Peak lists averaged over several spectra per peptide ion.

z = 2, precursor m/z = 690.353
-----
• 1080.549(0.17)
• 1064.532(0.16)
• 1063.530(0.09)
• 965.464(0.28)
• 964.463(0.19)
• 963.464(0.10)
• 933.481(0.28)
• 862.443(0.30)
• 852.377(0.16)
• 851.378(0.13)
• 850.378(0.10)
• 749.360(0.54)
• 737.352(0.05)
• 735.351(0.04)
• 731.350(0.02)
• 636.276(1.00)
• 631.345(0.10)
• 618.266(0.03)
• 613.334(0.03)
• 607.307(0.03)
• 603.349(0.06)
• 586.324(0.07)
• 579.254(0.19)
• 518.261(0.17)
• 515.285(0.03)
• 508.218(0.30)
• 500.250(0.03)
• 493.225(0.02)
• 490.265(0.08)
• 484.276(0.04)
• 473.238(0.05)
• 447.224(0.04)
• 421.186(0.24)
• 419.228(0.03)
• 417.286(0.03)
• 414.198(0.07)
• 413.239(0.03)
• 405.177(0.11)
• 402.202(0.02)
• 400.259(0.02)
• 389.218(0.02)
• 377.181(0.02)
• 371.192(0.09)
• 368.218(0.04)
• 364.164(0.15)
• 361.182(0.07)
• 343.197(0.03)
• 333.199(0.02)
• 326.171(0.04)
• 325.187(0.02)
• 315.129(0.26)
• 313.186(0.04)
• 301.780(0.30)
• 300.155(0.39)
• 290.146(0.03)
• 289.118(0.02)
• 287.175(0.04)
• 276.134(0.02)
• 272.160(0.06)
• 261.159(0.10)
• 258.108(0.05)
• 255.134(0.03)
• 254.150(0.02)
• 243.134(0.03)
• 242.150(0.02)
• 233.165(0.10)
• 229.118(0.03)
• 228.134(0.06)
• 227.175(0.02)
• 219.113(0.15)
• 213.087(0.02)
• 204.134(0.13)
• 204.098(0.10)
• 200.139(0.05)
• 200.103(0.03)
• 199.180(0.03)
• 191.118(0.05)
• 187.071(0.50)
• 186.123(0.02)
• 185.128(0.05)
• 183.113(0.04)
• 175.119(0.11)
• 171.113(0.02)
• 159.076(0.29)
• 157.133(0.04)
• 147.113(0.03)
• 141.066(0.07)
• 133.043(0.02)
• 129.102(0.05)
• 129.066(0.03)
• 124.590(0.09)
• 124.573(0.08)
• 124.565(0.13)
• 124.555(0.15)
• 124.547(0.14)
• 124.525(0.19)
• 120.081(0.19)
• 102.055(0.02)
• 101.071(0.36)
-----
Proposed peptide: GEIFALLGASGC[+57.0215]GK [0.99]
Mods: carbamidomethylation on C12
Intensity explained: 61%
Backbone bonds with an ion: 12 of 13
From protein: Putrescine transport ATP-binding protein PotG (potG, P31134)
Fragment assignments: 147.113: y1, 204.134: y2, 364.164: y3, 421.186: y4, 508.218: y5, 579.254: y6, 636.276: y7, 749.360: y8, 862.443: y9, 933.481: y10, 1080.549: y11, 187.071: b2, 300.155: b3, 447.224: b4, 518.261: b5, 631.345: b6, 129.102: y1-H2O, 186.123: y2-H2O, 618.266: y7-H2O, 731.350: y8-H2O, 1063.530: y11-NH3, 500.250: b5-H2O, 613.334: b6-H2O, 159.076: a2, 272.160: a3, 419.228: a4, 490.265: a5, 603.349: a6, 101.071: internal GA-CO, 129.066: internal GA, 157.133: internal AL-CO, 171.113: internal LG, 185.128: internal AL, 191.118: internal FA-CO, 199.180: internal LL-CO, 219.113: internal FA, 227.175: internal LL, 233.165: internal IF-CO, 242.150: internal LGA, 243.134: internal EI, 261.159: internal IF, 102.055: E immonium, 120.081: F immonium, 133.043: C(cam) immonium

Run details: The sample originates from Escherichia coli. Fragmentation used: HCD.